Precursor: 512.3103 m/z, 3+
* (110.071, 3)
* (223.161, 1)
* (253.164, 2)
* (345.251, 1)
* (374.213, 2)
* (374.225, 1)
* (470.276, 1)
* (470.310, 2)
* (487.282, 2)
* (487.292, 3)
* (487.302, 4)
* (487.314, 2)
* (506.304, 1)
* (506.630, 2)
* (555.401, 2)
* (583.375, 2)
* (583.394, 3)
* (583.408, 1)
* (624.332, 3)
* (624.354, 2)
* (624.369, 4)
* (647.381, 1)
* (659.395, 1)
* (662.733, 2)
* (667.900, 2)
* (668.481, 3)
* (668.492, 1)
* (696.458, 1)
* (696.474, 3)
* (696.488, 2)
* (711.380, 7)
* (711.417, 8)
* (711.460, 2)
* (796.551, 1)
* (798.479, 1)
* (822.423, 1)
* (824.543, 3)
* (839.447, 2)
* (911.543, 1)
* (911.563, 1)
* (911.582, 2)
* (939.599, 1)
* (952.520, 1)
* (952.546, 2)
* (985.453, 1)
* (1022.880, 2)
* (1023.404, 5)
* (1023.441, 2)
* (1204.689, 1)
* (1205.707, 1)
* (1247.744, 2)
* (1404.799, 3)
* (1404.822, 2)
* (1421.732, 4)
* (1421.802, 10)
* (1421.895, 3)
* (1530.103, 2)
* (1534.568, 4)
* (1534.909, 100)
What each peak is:
y3	374.213
y4	487.302
y5	624.354
y6	711.380
y7	839.447
y8	952.520
y11++	667.900
y12++	711.417
b4	470.310
b5	583.394
b6	696.474
b7	824.543
b8	911.563
y4-NH3	470.276
y7-NH3	822.423
y10-NH3	1204.689
y11-NH3++	659.395
y12-NH3	1404.799
a6	668.481
parent-H2O+++	506.304
parent-NH3+++	506.630
parent	1534.909
imm. H	110.071
Match: LSLRLLQSHLRAQ
P(correct): 99%
Monoisotopic mass: 1533.9103 Da; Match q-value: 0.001; Protein match: Zinc transporter ZIP1 (SLC39A1, Q9NY26); Location: 225-237; Taxon: Homo sapiens; Measured neutral mass: 1533.909 Da

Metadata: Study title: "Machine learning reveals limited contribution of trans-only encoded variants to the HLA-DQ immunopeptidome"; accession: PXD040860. The sample originates from Homo sapiens. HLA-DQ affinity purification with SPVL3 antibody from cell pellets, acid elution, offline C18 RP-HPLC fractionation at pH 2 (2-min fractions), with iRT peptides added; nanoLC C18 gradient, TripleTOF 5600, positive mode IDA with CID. Conditions of this sample: run type: fraction series; strain: IHW09084; material: HLA-homozygous B lymphoblastoid cells; medium: RPMI with 15% fetal bovine serum and sodium pyruvate; extract: HLA-DQ-bound peptides (SPVL3 antibody affinity eluate); fraction: RP-HPLC fraction 22. Proteolytic digestion was not part of the sample preparation. Spectra from TripleTOF 5600.